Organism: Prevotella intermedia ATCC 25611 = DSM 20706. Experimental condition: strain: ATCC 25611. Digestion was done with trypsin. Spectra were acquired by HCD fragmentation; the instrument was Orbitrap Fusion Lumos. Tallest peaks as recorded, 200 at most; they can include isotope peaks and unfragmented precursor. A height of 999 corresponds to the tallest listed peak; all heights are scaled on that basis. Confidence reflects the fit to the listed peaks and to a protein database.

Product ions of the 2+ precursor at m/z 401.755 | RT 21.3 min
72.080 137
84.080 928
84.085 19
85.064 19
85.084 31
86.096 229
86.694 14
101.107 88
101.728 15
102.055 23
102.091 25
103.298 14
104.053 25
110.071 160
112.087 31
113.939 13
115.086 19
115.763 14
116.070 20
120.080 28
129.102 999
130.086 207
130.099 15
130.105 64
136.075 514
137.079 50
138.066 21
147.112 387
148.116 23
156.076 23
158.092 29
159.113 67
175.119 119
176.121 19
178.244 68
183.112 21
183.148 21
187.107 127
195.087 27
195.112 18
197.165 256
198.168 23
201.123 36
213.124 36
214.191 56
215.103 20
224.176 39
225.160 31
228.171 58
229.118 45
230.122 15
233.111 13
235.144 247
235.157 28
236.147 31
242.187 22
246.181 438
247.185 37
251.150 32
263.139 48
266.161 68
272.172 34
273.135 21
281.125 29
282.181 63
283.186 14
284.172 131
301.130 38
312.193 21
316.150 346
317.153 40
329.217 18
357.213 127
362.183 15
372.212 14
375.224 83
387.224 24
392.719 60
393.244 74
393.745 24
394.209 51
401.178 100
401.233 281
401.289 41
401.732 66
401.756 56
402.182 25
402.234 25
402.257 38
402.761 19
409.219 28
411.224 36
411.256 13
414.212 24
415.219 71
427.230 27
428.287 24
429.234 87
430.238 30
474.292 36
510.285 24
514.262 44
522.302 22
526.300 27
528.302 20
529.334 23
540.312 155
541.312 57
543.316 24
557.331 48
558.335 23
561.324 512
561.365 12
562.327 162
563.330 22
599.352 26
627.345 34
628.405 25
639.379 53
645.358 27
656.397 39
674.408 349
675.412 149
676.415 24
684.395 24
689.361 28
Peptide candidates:
- KISVEVK (confidence 0.99)
PTMs: none
Chemical formula: C36H67N9O11
Calculated mass: 801.4960 Da
Bond coverage: 6 of 6
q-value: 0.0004
Measured neutral mass: 801.495 Da
Order not fixed by the main ion series: none
Fragment annotation: imm(V) at 72.080, imm(K-NH3) at 84.080, imm(K-NH3) iso1 at 85.084, imm(L/I) at 86.096, a1 at 101.107, imm(E) at 102.055, y1-H2O at 129.102, y1-NH3 at 130.086, y1-H2O iso1 at 130.105, y1 at 147.112, y1 iso1 at 148.116, a2 at 214.191, b2-H2O at 224.176, b2-NH3 at 225.160, y2-H2O at 228.171, b2 at 242.187, y2 at 246.181, y2 iso1 at 247.185, b3-NH3 at 312.193, internal SVE at 316.150, internal SVE iso1 at 317.153, b3 at 329.217, y3-H2O at 357.213, y3 at 375.224, p-NH3++ at 393.244, p-NH3++ iso1 at 393.745, p++ at 401.756, p++ iso1 at 402.257, p++ iso2 at 402.761, b4-NH3 at 411.256, internal SVEV at 415.219, b4 at 428.287, internal ISVE at 429.234, internal ISVE iso1 at 430.238, y4 at 474.292, a5 at 529.334, y5-H2O at 543.316, b5 at 557.331, b5 iso1 at 558.335, y5 at 561.324, y5 iso1 at 562.327, y5 iso2 at 563.330, a6 at 628.405, b6 at 656.397, y6 at 674.408, y6 iso1 at 675.412, y6 iso2 at 676.415